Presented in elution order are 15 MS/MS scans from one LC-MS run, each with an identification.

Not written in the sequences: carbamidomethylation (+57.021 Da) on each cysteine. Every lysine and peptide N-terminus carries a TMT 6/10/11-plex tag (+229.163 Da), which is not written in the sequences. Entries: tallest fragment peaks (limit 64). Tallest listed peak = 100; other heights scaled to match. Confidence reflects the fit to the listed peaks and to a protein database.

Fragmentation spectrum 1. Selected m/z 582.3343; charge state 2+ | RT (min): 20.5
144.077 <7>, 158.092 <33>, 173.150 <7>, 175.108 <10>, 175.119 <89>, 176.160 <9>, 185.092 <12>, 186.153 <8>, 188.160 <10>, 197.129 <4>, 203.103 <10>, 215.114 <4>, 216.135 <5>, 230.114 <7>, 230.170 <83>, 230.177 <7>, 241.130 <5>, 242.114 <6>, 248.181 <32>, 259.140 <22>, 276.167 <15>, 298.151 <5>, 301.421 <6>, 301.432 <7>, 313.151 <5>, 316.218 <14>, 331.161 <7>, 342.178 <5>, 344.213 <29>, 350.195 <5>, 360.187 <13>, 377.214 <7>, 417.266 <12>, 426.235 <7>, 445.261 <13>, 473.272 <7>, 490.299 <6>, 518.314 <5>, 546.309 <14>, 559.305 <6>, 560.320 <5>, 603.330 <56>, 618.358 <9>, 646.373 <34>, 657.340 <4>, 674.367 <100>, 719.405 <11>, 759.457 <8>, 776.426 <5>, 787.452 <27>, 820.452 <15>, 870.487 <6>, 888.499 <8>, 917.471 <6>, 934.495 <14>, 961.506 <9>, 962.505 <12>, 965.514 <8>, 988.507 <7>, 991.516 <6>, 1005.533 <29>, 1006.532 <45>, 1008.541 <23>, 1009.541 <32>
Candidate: NTTGALTTR
Confidence: firm, 99%
Monoisotopic mass: 1162.6509 Da | Precursor error: +2.7 ppm | Matched intensity: 66% | Taxon: Mus musculus
Peak assignments: 158.092 (y1-NH3) | 175.108 (internal-TT-CO) | 175.119 (y1) | 185.092 (internal-TT-H2O) | 203.103 (internal-TT) | 230.114 (internal-TGA) | 230.170 (cleaved tag) | 259.140 (y2-NH3) | 276.167 (y2) | 316.218 (a1) | 331.161 (internal-TTGA) | 344.213 (b1) | 360.187 (y3-NH3) | 377.214 (y3) | 417.266 (a2) | 445.261 (b2) | 473.272 (y4-NH3) | 490.299 (y4) | 518.314 (a3) | 546.309 (b3) | 603.330 (b4) | 618.358 (y6) | 646.373 (a5) | 657.340 (b5-NH3) | 674.367 (b5) | 719.405 (y7) | 759.457 (a6) | 787.452 (b6) | 820.452 (y8) | 870.487 (b7-H2O) | 888.499 (b7)

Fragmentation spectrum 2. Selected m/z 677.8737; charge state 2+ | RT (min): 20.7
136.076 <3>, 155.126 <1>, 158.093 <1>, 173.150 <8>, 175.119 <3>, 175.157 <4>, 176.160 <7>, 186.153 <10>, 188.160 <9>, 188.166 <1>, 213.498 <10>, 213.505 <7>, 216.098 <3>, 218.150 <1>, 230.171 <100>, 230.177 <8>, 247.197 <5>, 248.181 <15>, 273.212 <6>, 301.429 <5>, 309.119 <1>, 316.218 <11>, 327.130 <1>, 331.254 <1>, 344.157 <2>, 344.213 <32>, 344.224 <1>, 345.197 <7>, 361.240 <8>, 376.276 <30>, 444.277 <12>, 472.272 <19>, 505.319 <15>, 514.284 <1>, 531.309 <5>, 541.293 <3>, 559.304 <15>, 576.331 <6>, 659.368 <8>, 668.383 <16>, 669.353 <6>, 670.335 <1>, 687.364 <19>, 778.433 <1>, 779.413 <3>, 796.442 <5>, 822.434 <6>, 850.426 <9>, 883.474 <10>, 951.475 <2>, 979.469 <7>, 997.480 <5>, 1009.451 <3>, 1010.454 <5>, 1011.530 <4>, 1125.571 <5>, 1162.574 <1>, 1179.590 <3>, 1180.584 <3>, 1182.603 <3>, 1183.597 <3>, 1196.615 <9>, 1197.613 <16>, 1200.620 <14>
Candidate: NQSQYEK
Confidence: firm, 99%
Monoisotopic mass: 1353.7294 Da | Precursor error: +2.5 ppm | Matched intensity: 64% | Taxon: Mus musculus
Peak assignments: 136.076 (Y immonium) | 216.098 (internal-QS) | 230.171 (cleaved tag) | 316.218 (a1) | 344.157 (internal-QSQ) | 344.213 (b1) | 376.276 (y1) | 444.277 (a2) | 472.272 (b2) | 505.319 (y2) | 531.309 (a3) | 541.293 (b3-H2O) | 559.304 (b3) | 659.368 (a4) | 668.383 (y3) | 669.353 (precursor-NH3^2) | 670.335 (b4-NH3) | 687.364 (b4) | 778.433 (y4-H2O) | 779.413 (y4-NH3) | 796.442 (y4) | 822.434 (a5) | 850.426 (b5) | 883.474 (y5) | 951.475 (a6) | 979.469 (b6) | 1011.530 (y6)

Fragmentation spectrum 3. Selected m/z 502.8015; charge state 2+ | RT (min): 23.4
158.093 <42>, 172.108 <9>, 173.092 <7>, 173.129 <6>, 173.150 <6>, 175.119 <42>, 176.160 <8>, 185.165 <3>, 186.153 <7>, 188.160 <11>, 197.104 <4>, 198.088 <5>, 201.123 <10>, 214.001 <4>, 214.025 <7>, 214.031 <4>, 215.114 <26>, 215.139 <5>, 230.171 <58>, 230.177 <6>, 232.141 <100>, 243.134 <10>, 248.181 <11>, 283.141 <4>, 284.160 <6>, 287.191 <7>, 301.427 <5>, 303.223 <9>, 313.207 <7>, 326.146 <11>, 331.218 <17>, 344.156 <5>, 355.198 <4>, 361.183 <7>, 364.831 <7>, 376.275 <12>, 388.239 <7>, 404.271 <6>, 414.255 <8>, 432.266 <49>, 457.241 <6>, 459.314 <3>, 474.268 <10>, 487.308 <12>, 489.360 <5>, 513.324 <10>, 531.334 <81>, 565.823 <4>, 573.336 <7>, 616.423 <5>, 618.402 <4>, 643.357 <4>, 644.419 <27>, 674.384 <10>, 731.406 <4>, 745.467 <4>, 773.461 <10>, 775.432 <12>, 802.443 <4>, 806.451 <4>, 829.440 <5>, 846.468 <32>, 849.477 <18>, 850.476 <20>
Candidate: TTVIEGR
Confidence: firm, 99%
Monoisotopic mass: 1003.5865 Da | Precursor error: +1.9 ppm | Matched intensity: 66% | Taxon: Mus musculus
Peak assignments: 158.093 (y1-NH3) | 173.129 (internal-TV-CO) | 175.119 (y1) | 201.123 (internal-TV) | 215.114 (y2-NH3) | 215.139 (internal-IE-CO) | 230.171 (cleaved tag) | 232.141 (y2) | 243.134 (internal-IE) | 303.223 (a1) | 331.218 (b1) | 344.156 (y3-NH3) | 361.183 (y3) | 404.271 (a2) | 414.255 (b2-H2O) | 432.266 (b2) | 457.241 (y4-NH3) | 474.268 (y4) | 513.324 (b3-H2O) | 531.334 (b3) | 573.336 (y5) | 616.423 (a4) | 644.419 (b4) | 674.384 (y6) | 745.467 (a5) | 773.461 (b5)

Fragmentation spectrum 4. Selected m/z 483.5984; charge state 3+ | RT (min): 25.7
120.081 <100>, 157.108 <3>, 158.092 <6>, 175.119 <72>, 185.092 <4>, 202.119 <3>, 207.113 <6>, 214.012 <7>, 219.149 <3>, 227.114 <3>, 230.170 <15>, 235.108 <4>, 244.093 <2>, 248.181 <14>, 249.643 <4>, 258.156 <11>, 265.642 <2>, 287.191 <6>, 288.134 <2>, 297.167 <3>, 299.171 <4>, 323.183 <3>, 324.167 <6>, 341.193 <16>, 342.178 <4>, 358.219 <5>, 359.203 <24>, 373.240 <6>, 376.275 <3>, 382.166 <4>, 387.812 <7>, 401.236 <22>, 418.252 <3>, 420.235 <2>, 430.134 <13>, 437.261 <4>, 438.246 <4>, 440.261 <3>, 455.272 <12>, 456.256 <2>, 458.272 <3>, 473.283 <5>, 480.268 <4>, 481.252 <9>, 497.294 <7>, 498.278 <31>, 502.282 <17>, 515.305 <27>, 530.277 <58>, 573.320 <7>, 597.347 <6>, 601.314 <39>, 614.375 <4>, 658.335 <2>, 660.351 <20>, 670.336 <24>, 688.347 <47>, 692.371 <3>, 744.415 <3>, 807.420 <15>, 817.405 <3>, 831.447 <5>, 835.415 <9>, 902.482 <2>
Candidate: GNEASFVPSRR
Confidence: firm, 99%
Monoisotopic mass: 1447.7735 Da | Precursor error: -0.1 ppm | Matched intensity: 79% | Taxon: Mus musculus
Peak assignments: 120.081 (F immonium) | 157.108 (y1-H2O) | 158.092 (y1-NH3) | 175.119 (y1) | 185.092 (internal-PS) | 207.113 (internal-SF-CO) | 230.170 (cleaved tag) | 235.108 (internal-SF) | 244.093 (internal-NE) | 249.643 (y4-NH3^2) | 258.156 (y4^2) | 287.191 (b1) | 323.183 (internal-PSR-H2O) | 341.193 (internal-PSR) | 373.240 (a2) | 401.236 (b2) | 418.252 (y3) | 440.261 (internal-VPSR) | 497.294 (y4-H2O) | 498.278 (y4-NH3) | 502.282 (a3) | 515.305 (y4) | 530.277 (b3) | 573.320 (a4) | 597.347 (y5-NH3) | 601.314 (b4) | 614.375 (y5) | 660.351 (a5) | 670.336 (b5-H2O) | 688.347 (b5) | 744.415 (y6-NH3) | 807.420 (a6) | 817.405 (b6-H2O) | 831.447 (y7-NH3) | 835.415 (b6) | 902.482 (y8-NH3)

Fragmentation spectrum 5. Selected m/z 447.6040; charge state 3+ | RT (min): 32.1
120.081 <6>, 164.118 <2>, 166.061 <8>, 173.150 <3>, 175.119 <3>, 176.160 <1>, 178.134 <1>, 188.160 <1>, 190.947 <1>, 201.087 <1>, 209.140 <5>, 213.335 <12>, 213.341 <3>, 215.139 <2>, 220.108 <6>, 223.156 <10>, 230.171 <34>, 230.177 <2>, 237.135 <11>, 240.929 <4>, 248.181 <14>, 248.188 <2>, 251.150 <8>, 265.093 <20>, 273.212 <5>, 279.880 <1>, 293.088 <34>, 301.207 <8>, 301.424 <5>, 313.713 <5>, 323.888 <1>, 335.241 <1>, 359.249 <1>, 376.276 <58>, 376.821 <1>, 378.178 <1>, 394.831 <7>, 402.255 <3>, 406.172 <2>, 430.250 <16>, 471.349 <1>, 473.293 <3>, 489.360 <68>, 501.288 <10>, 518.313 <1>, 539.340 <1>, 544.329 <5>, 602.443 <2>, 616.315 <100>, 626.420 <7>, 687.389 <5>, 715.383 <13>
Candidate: AEADVHLK
Confidence: firm, 99%
Monoisotopic mass: 1339.7865 Da | Precursor error: +2.7 ppm | Matched intensity: 70% | Taxon: Mus musculus
Peak assignments: 201.087 (internal-EA) | 209.140 (internal-VH-CO) | 223.156 (internal-HL-CO) | 230.171 (cleaved tag) | 237.135 (internal-VH) | 251.150 (internal-HL) | 273.212 (a1) | 301.207 (b1) | 313.713 (y3^2) | 359.249 (y1-NH3) | 376.276 (y1) | 402.255 (a2) | 430.250 (b2) | 471.349 (y2-H2O) | 473.293 (a3) | 489.360 (y2) | 501.288 (b3) | 616.315 (b4) | 626.420 (y3) | 687.389 (a5) | 715.383 (b5)

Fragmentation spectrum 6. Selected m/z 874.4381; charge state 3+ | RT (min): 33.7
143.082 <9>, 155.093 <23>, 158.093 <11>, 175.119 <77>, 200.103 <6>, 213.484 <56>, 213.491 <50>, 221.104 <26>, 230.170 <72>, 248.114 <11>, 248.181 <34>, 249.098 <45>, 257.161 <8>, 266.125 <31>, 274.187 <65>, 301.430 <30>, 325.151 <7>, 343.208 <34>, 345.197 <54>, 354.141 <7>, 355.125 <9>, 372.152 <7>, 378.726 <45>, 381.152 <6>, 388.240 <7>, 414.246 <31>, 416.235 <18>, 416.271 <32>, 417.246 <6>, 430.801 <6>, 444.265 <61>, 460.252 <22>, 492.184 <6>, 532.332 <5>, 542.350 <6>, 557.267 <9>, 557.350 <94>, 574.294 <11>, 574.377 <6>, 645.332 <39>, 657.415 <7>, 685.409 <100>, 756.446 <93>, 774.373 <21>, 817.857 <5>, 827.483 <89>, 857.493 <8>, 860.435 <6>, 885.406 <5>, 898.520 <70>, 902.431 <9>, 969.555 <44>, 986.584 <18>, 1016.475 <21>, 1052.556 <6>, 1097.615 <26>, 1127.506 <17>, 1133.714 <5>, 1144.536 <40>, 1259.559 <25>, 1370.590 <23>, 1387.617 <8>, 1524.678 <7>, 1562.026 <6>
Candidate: DVLQAAAAQHQDQNQEANGEVR
Confidence: firm, 99%
Monoisotopic mass: 2620.2793 Da | Precursor error: +5.0 ppm | Matched intensity: 70% | Taxon: Mus musculus
Peak assignments: 143.082 (internal-AA) | 158.093 (y1-NH3) | 175.119 (y1) | 200.103 (internal-QA) | 230.170 (cleaved tag) | 257.161 (y2-NH3) | 266.125 (internal-QH) | 274.187 (y2) | 345.197 (b1) | 372.152 (internal-QDQ) | 381.152 (internal-HQD) | 416.271 (a2) | 444.265 (b2) | 460.252 (y4) | 557.267 (y5-NH3) | 557.350 (b3) | 574.294 (y5) | 645.332 (y6) | 657.415 (a4) | 685.409 (b4) | 756.446 (b5) | 774.373 (y7) | 827.483 (b6) | 860.435 (b14^2) | 885.406 (y8-NH3) | 898.520 (b7) | 902.431 (y8) | 969.555 (b8) | 1016.475 (y9) | 1097.615 (b9) | 1127.506 (y10-NH3) | 1144.536 (y10) | 1259.559 (y11) | 1370.590 (y12-NH3) | 1387.617 (y12) | 1524.678 (y13)

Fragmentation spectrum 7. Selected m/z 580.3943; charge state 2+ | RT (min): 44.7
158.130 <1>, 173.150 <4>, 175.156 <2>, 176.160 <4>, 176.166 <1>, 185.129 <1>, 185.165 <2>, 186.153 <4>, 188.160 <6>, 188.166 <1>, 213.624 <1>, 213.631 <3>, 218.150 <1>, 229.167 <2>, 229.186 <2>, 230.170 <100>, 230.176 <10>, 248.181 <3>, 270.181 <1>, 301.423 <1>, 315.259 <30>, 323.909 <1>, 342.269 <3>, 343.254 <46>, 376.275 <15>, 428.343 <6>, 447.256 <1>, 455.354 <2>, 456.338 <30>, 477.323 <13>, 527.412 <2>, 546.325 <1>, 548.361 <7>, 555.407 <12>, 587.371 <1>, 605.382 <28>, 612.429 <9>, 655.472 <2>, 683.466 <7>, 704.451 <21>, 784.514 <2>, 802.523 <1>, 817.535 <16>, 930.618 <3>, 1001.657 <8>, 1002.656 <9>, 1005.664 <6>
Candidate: IIVGATK
Confidence: firm, 99%
Monoisotopic mass: 1158.7742 Da | Precursor error: -0.1 ppm | Matched intensity: 80% | Taxon: Mus musculus
Peak assignments: 230.170 (cleaved tag) | 270.181 (internal-IVG) | 315.259 (a1) | 343.254 (b1) | 376.275 (y1) | 428.343 (a2) | 456.338 (b2) | 477.323 (y2) | 527.412 (a3) | 548.361 (y3) | 555.407 (b3) | 587.371 (y4-H2O) | 605.382 (y4) | 612.429 (b4) | 655.472 (a5) | 683.466 (b5) | 704.451 (y5) | 784.514 (b6) | 817.535 (y6)

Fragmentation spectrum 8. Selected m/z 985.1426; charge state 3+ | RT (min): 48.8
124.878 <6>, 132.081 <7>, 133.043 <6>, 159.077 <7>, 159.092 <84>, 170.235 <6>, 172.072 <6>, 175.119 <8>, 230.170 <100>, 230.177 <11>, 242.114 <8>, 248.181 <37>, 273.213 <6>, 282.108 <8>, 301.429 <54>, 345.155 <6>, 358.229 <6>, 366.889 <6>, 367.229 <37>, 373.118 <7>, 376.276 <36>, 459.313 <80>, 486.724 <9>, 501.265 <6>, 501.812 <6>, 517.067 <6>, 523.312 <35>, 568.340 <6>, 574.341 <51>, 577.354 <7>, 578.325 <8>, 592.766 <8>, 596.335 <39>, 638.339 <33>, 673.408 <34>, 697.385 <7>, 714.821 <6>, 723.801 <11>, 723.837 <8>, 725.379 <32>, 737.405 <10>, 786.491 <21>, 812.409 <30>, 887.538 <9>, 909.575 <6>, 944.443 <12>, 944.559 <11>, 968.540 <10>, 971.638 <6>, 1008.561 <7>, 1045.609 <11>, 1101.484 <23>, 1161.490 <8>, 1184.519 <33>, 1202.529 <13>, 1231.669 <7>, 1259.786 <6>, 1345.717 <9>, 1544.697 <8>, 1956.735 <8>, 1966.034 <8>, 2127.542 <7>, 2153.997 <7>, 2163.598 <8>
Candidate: HTQESCETWGVNGETGTLVDM(+15.99)K
Confidence: firm, 99%
Monoisotopic mass: 2952.3999 Da | Precursor error: +2.0 ppm | Matched intensity: 73% | Taxon: Mus musculus
Peak assignments: 133.043 (C(cam) immonium) | 159.077 (internal-TG) | 159.092 (W immonium) | 172.072 (internal-NG) | 230.170 (cleaved tag) | 345.155 (internal-TWG) | 367.229 (b1) | 376.276 (y1) | 459.313 (y2-CH4SO) | 486.724 (b6^2) | 523.312 (y2) | 568.340 (a3) | 574.341 (y3-CH4SO) | 578.325 (b3-H2O) | 592.766 (b8-H2O^2) | 596.335 (b3) | 638.339 (y3) | 673.408 (y4-CH4SO) | 697.385 (a4) | 725.379 (b4) | 737.405 (y4) | 786.491 (y5-CH4SO) | 812.409 (b5) | 887.538 (y6-CH4SO) | 944.559 (y7-CH4SO) | 1008.561 (y7) | 1045.609 (y8-CH4SO) | 1101.484 (b7) | 1184.519 (b8-H2O) | 1202.529 (b8) | 1231.669 (y10-CH4SO) | 1345.717 (y11-CH4SO) | 1544.697 (b11)

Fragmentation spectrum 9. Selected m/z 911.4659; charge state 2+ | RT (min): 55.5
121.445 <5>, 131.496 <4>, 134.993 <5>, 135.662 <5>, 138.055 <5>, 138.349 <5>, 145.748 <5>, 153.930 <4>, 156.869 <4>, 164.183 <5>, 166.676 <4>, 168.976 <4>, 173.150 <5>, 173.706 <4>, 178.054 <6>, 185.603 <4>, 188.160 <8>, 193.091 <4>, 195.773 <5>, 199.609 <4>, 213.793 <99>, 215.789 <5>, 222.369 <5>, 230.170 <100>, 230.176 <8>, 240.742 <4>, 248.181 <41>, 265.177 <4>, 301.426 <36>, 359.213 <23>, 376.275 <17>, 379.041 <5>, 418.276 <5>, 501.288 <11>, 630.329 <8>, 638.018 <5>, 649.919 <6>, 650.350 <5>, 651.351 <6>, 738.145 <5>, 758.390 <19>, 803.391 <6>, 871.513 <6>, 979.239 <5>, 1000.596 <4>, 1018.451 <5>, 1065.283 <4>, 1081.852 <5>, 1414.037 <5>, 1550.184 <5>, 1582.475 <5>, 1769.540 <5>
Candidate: EAAEQWLDNCK
Confidence: good, 90%
Monoisotopic mass: 1820.9133 Da | Precursor error: +2.2 ppm | Matched intensity: 32% | Taxon: Mus musculus
Peak assignments: 230.170 (cleaved tag) | 359.213 (b1) | 376.275 (y1) | 501.288 (b3) | 630.329 (b4) | 650.350 (y3) | 758.390 (b5)

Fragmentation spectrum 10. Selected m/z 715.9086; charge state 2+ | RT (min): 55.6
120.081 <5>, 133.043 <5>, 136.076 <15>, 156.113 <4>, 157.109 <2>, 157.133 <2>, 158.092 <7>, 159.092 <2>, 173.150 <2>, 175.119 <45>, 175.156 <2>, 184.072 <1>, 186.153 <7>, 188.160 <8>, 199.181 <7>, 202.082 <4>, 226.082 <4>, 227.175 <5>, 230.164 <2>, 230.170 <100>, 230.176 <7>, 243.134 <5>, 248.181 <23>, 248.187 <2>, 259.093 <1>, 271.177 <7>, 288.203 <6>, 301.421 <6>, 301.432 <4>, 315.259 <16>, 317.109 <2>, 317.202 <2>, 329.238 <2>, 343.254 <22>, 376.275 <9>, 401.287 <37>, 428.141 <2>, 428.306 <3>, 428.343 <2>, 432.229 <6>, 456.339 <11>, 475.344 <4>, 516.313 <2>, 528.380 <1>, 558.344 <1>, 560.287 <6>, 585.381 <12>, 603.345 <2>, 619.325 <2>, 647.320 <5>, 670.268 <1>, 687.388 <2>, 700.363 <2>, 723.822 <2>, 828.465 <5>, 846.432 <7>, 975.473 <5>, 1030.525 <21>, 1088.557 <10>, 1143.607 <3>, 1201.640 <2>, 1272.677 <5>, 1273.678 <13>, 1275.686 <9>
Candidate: ILEENSDLIR
Confidence: firm, 99%
Monoisotopic mass: 1429.7979 Da | Precursor error: +3.3 ppm | Matched intensity: 66% | Taxon: Mus musculus
Peak assignments: 157.109 (y1-H2O) | 158.092 (y1-NH3) | 175.119 (y1) | 184.072 (internal-NS-H2O) | 199.181 (internal-LI-CO) | 202.082 (internal-NS) | 227.175 (internal-LI) | 230.170 (cleaved tag) | 243.134 (internal-LE) | 259.093 (internal-EE) | 271.177 (y2-NH3) | 288.203 (y2) | 315.259 (a1) | 317.109 (internal-NSD) | 343.254 (b1) | 401.287 (y3) | 428.343 (a2) | 456.339 (b2) | 516.313 (y4) | 585.381 (b3) | 603.345 (y5) | 700.363 (y6-NH3) | 828.465 (b5) | 846.432 (y7) | 975.473 (y8) | 1030.525 (b7) | 1088.557 (y9) | 1143.607 (b8)

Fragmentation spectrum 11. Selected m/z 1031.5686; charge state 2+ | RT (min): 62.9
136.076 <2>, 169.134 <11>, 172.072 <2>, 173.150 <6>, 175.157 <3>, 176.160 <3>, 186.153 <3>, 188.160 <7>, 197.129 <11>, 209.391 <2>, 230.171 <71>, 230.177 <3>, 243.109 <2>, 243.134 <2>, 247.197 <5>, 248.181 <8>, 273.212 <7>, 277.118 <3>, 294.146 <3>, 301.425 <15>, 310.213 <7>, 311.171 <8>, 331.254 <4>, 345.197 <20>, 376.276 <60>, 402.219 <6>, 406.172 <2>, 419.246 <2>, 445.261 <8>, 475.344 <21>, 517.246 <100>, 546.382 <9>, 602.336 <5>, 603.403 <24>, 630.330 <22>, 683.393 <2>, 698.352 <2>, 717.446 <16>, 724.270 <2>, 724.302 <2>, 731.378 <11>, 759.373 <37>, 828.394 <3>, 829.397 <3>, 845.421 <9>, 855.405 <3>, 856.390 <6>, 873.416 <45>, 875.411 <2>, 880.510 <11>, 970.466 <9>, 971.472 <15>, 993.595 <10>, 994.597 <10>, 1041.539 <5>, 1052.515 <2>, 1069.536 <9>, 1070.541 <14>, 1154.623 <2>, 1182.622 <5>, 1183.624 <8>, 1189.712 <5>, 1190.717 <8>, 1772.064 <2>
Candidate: DGDLENPVLYNGAVK
Confidence: firm, 99%
Monoisotopic mass: 2061.1148 Da | Precursor error: +3.8 ppm | Matched intensity: 80% | Taxon: Mus musculus
Peak assignments: 136.076 (Y immonium) | 169.134 (internal-PV-CO) | 172.072 (internal-NG) | 197.129 (internal-PV) | 230.171 (cleaved tag) | 243.109 (internal-NGA) | 243.134 (internal-LE) | 310.213 (internal-PVL) | 311.171 (internal-NPV) | 345.197 (b1) | 376.276 (y1) | 402.219 (b2) | 406.172 (internal-YNGA) | 475.344 (y2) | 517.246 (b3) | 546.382 (y3) | 602.336 (a4) | 603.403 (y4) | 630.330 (b4) | 717.446 (y5) | 731.378 (a5) | 759.373 (b5) | 845.421 (a6) | 855.405 (b6-H2O) | 856.390 (b6-NH3) | 873.416 (b6) | 880.510 (y6) | 970.466 (b7) | 993.595 (y7) | 994.597 (y7 iso1) | 1041.539 (a8) | 1052.515 (b8-NH3) | 1069.536 (b8) | 1154.623 (a9) | 1182.622 (b9) | 1189.712 (y9)

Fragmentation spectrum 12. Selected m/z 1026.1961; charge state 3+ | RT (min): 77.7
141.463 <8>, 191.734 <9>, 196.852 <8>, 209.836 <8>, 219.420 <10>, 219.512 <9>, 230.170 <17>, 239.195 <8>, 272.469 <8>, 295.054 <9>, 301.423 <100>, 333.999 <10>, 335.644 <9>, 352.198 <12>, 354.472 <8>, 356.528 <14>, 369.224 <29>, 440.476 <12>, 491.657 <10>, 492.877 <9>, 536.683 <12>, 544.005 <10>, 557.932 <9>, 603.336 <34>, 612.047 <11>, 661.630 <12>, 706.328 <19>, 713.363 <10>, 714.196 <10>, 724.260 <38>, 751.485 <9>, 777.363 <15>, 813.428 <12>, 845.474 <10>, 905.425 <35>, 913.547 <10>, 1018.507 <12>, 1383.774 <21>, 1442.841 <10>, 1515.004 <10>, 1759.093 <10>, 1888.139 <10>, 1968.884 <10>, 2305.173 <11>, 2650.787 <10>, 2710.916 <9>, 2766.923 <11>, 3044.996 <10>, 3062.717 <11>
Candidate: EAM(+15.99)EAQIQNFGQTPSQLLIEPHPPR
Confidence: good, 90%
Monoisotopic mass: 3075.5651 Da | Precursor error: +0.5 ppm | Matched intensity: 29% | Taxon: Mus musculus
Peak assignments: 230.170 (cleaved tag) | 352.198 (y3-NH3) | 369.224 (y3) | 603.336 (y5) | 706.328 (b4) | 713.363 (b5-CH4SO) | 777.363 (b5) | 905.425 (b6) | 1018.507 (b7) | 1383.774 (y12)

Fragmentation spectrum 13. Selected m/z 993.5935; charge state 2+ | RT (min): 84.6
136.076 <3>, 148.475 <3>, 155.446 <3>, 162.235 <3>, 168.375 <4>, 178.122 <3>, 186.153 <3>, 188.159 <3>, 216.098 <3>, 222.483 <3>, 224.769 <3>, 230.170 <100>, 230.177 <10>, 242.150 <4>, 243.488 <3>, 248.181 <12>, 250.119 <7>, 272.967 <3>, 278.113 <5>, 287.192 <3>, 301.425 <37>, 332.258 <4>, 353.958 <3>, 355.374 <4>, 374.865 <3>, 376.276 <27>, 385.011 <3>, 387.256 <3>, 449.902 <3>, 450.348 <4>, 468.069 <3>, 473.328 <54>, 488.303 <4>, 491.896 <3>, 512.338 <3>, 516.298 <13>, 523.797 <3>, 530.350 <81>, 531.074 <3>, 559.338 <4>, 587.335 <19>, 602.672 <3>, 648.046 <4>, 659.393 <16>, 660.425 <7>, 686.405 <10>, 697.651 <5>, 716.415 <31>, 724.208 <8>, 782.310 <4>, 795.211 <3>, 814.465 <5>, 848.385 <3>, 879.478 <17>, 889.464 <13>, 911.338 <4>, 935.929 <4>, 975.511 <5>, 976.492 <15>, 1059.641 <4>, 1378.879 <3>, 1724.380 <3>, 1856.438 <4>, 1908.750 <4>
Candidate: GQTAVQISQALGLNK
Confidence: good, 90%
Monoisotopic mass: 1985.1675 Da | Precursor error: +2.5 ppm | Matched intensity: 31% | Taxon: Mus musculus
Peak assignments: 230.170 (cleaved tag) | 287.192 (b1) | 376.276 (y1) | 387.256 (a2) | 488.303 (a3) | 516.298 (b3) | 559.338 (a4) | 587.335 (b4) | 660.425 (y4) | 686.405 (b5) | 814.465 (b6) | 1059.641 (y8)

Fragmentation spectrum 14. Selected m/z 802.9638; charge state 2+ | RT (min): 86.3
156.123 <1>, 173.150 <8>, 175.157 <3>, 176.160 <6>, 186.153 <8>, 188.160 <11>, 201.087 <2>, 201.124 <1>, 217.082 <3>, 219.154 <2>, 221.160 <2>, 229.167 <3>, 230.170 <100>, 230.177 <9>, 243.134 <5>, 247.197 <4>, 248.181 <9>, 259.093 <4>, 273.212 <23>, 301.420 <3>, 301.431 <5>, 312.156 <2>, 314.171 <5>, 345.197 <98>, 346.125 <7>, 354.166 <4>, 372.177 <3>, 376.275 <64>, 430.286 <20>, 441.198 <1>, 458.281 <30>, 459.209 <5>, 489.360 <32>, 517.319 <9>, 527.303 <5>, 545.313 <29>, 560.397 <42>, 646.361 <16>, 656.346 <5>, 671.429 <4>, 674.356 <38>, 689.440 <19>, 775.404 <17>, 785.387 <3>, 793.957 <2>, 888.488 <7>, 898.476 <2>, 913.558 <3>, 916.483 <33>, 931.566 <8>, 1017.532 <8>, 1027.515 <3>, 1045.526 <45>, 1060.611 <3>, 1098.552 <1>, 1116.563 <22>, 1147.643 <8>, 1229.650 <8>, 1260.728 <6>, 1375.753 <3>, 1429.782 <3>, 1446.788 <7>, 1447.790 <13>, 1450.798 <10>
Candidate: DLSEELEALK
Confidence: firm, 99%
Monoisotopic mass: 1603.9074 Da | Precursor error: +3.5 ppm | Matched intensity: 82% | Taxon: Mus musculus
Peak assignments: 201.087 (internal-EA) | 201.124 (internal-LS) | 217.082 (internal-SE) | 230.170 (cleaved tag) | 243.134 (internal-EL) | 259.093 (internal-EE) | 314.171 (internal-LEA) | 345.197 (b1) | 346.125 (internal-SEE) | 354.166 (internal-EEL-H2O) | 372.177 (internal-EEL) | 376.275 (y1) | 430.286 (a2) | 458.281 (b2) | 459.209 (internal-LSEE) | 489.360 (y2) | 517.319 (a3) | 527.303 (b3-H2O) | 545.313 (b3) | 560.397 (y3) | 646.361 (a4) | 656.346 (b4-H2O) | 671.429 (y4-H2O) | 674.356 (b4) | 689.440 (y4) | 785.387 (b5-H2O) | 793.957 (precursor-H2O^2) | 888.488 (a6) | 898.476 (b6-H2O) | 913.558 (y6-H2O) | 916.483 (b6) | 931.566 (y6) | 1017.532 (a7) | 1027.515 (b7-H2O) | 1045.526 (b7) | 1060.611 (y7) | 1098.552 (b8-H2O) | 1116.563 (b8) | 1147.643 (y8) | 1229.650 (b9) | 1260.728 (y9)

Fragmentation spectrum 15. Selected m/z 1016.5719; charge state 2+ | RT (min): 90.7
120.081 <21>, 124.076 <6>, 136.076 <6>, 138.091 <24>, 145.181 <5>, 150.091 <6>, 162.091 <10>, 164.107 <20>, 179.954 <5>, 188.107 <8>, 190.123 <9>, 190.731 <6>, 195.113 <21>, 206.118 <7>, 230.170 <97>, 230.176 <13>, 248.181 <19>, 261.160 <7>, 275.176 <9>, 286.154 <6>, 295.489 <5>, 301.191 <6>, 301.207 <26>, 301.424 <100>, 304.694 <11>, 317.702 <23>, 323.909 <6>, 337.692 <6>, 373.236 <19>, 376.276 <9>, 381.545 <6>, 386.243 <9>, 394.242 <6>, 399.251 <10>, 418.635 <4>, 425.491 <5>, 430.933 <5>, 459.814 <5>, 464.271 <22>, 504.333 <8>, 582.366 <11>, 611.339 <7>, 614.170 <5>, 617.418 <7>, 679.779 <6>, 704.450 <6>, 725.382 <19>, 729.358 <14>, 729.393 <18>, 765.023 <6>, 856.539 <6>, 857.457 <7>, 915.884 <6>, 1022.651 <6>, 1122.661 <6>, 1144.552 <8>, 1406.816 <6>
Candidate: AYFNGQSFIASIQK
Confidence: firm, 99%
Monoisotopic mass: 2031.1195 Da | Precursor error: +4.8 ppm | Matched intensity: 34% | Taxon: Mus musculus
Peak assignments: 120.081 (F immonium) | 136.076 (Y immonium) | 230.170 (cleaved tag) | 301.207 (b1) | 376.276 (y1) | 464.271 (b2) | 504.333 (y2) | 611.339 (b3) | 617.418 (y3) | 704.450 (y4) | 725.382 (b4) | 857.457 (y13-H2O^2) | 1122.661 (y8) | 1144.552 (b8)

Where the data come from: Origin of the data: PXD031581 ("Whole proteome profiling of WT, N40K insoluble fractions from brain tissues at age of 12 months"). Organism(s): Mus musculus. Cleavage enzyme: trypsin. Fragmentation by HCD; spectra measured on Q Exactive HF.